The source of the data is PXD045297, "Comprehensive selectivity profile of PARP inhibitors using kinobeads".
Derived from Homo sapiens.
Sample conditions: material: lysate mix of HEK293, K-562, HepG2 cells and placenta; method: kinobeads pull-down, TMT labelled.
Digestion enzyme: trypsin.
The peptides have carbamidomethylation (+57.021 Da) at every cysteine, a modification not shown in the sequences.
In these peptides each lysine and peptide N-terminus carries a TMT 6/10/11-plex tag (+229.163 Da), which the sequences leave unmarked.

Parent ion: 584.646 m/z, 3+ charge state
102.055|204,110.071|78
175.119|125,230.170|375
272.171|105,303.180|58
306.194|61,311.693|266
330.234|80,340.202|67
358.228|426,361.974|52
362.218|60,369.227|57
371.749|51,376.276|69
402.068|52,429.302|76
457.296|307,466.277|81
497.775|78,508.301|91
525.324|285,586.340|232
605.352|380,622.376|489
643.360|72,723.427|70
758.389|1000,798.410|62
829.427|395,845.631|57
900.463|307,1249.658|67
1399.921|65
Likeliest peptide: QVEGDAAETPPRPR
Match confidence: confident
Backbone bonds with an ion: 12 of 13
Source protein: Dual specificity mitogen-activated protein kinase kinase 1 (MAP2K1, Q02750)
Observed mass: 1750.916 Da
Interpreted peaks: 102.06 imm(E), 175.12 y1, 230.17 intact tag, 272.17 y2, 303.18 y5-NH3++, 311.69 y5++, 330.23 a1, 358.23 b1, 362.22 y6++, 429.30 a2, 457.30 b2, 497.78 y9++, 508.30 y4-NH3, 525.32 y4, 586.34 b3, 605.35 y5-NH3, 622.38 y5, 643.36 b4, 723.43 y6, 758.39 b5, 829.43 b6, 900.46 b7